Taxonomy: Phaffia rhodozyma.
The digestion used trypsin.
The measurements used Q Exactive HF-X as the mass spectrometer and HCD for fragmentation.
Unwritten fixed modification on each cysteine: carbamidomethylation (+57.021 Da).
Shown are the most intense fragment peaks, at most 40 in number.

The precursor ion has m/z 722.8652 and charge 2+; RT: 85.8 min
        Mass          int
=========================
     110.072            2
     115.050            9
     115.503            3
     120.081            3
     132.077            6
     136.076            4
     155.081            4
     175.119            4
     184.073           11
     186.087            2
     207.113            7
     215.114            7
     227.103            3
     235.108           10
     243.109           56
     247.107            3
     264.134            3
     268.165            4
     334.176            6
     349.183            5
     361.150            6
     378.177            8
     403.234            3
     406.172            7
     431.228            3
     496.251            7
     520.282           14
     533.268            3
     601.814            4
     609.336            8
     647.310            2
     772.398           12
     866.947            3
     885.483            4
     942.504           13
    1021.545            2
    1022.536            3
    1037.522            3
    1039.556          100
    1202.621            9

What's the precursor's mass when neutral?
1443.716 Da, the result of (m/z minus 1.00728) times 2.

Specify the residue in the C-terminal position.
The residue is arginine (R).

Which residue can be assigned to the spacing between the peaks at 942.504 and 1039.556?
The residue mass of proline (P) is 97.053, which matches the gap of 97.052.

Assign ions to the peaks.
m/z 115.050: b2
m/z 120.081: Imm-F
m/z 136.076: Imm-Y
m/z 155.081: internal PG
m/z 175.119: y1
m/z 186.087: internal GQ
m/z 207.113: internal FS-CO
m/z 215.114: a3
m/z 235.108: internal FS
m/z 243.109: b3
m/z 268.165: internal PGL
m/z 334.176: internal GLY
m/z 349.183: y3
m/z 378.177: a4
m/z 406.172: b4
m/z 431.228: internal YPGL
m/z 496.251: y4
m/z 520.282: y9^2
m/z 601.814: y10^2
m/z 609.336: y5
m/z 772.398: y6
m/z 885.483: y7
m/z 942.504: y8
m/z 1021.545: y9-H2O
m/z 1022.536: y9-NH3
m/z 1039.556: y9
m/z 1202.621: y10

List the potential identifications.
GGQYPGLYLFSSR
Probability correct: 99%

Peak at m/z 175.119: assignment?
That's y1 at m/z 175.119, in other words the last residue (R), charge 1+.